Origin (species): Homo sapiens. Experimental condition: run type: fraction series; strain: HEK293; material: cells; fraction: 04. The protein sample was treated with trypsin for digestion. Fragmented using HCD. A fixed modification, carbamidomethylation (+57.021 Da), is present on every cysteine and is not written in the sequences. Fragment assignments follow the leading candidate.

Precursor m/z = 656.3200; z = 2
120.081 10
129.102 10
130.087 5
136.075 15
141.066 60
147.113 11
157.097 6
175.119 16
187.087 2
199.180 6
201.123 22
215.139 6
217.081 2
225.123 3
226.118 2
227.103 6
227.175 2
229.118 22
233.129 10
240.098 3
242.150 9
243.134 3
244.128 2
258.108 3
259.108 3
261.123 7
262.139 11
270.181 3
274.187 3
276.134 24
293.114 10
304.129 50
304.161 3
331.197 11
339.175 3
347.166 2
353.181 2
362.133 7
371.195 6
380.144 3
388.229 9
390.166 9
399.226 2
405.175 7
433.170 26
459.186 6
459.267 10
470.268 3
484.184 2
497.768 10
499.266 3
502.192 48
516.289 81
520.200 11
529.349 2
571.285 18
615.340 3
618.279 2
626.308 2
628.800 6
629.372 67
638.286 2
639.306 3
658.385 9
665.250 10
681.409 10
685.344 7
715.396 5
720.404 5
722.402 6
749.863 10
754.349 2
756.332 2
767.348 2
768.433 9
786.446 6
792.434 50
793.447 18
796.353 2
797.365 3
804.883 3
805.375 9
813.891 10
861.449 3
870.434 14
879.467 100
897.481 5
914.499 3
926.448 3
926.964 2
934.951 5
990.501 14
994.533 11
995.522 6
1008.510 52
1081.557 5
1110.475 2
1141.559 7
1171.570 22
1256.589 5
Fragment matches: 136.075 = Y immonium, 141.066 = b1, 175.119 = y1, 217.081 = internal ES, 242.150 = internal IGA, 274.187 = y2, 276.134 = a2, 293.114 = internal YE, 304.129 = b2, 362.133 = internal YES-H2O, 380.144 = internal YES, 388.229 = y3, 405.175 = a3, 433.170 = b3, 459.267 = y4, 499.266 = y5-NH3, 502.192 = b4-H2O, 516.289 = y5, 520.200 = b4, 629.372 = y6, 665.250 = b5-H2O, 792.434 = y7, 796.353 = b6, 861.449 = y8-H2O, 879.467 = y8, 990.501 = y9-H2O, 1008.510 = y9, 1171.570 = y10
Top candidate: (+43.01)-PYESYIGANVR (very high, 99%)
Mods: carbamylation on the N-terminus
Chemical formula: C58H86N16O19
Monoisotopic mass: 1310.6255 Da
Error: -0.1 ppm
Matched intensity: 62%
Organism: Homo sapiens
Measured neutral mass: 1310.625 Da
Order not fixed by the main ion series: none